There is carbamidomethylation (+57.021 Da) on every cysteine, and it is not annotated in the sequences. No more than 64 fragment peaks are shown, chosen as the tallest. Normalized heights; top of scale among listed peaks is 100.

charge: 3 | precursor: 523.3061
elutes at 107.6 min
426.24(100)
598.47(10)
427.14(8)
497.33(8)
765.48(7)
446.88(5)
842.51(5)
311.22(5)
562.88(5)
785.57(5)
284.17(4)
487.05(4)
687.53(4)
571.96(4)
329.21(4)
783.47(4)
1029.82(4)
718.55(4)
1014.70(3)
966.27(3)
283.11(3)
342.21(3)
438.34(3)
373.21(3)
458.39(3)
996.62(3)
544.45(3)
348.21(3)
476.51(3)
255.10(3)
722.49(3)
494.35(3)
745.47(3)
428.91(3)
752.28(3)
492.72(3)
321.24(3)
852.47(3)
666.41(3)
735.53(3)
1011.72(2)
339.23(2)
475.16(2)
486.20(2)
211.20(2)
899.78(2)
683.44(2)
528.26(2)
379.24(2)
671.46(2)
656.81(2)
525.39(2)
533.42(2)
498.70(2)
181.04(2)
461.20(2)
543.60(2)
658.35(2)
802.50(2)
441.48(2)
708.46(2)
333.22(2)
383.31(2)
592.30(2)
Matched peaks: y3 at 329.21; y4 at 426.24; y5 at 497.33; y6 at 598.47; y9 at 783.47; b3 at 339.23; b4 at 438.34; b5 at 525.39; b7 at 785.57; b8 at 842.51; b12^2+ at 571.96; b3-H2O at 321.24; y4 iso1 at 427.14
First choice: KPIVSFIGGATAPPGR
Chance of being right: 99%
Formula: C72H118N20O19
Calculated mass: 1566.8882 Da

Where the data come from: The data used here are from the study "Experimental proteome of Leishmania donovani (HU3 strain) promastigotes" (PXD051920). The sample was prepared from Leishmania donovani. The sample: strain: HU3; material: promastigote cells; time: mid-logarithmic growth phase; medium: RPMI with 10% fetal bovine serum and hemin. Protein digestion was performed with trypsin. The measurements were made on LTQ Orbitrap Velos. The fragment scans are low resolution (about ±0.5 m/z).